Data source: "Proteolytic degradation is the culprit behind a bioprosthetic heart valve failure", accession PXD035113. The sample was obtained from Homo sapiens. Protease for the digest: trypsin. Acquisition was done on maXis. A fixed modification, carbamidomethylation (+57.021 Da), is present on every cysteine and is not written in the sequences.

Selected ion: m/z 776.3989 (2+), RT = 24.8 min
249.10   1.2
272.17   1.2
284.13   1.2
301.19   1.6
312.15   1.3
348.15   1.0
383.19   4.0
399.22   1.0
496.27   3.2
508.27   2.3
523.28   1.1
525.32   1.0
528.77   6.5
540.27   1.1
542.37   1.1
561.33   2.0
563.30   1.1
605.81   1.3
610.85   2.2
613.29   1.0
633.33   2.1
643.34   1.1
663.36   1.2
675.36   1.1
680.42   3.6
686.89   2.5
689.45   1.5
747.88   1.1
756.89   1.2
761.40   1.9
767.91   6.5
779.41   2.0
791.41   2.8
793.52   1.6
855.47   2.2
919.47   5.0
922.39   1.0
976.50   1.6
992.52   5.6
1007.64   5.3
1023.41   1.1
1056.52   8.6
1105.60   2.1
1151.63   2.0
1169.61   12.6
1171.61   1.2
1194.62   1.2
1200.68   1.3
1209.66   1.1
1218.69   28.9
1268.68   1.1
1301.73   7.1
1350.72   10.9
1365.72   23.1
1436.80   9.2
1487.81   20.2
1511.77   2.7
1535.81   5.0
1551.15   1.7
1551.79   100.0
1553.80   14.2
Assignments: 383.19 = b4; 496.27 = b5; 528.77 = y9^2; 633.33 = b6; 761.40 = b7; 791.41 = y7; 855.47 = y8-CH4SO; 919.47 = y8; 992.52 = y9-CH4SO; 1056.52 = y9; 1105.60 = y10-CH4SO; 1169.61 = y10; 1268.68 = y11; 1301.73 = y12-CH4SO; 1365.72 = y12; 1551.79 = precursor
Ranked matches:
- DAPVIHQEM[+15.9949]IGGLR | 99%
Modified residues: oxidation on M9
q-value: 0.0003
Protein match: Complement C3 (C3, P01024)
Protein positions: 1121-1134
Measured neutral mass: 1550.783 Da
Termini: one end was not made by the enzyme
Order not fixed by the main ion series: D1-A2, E8-R14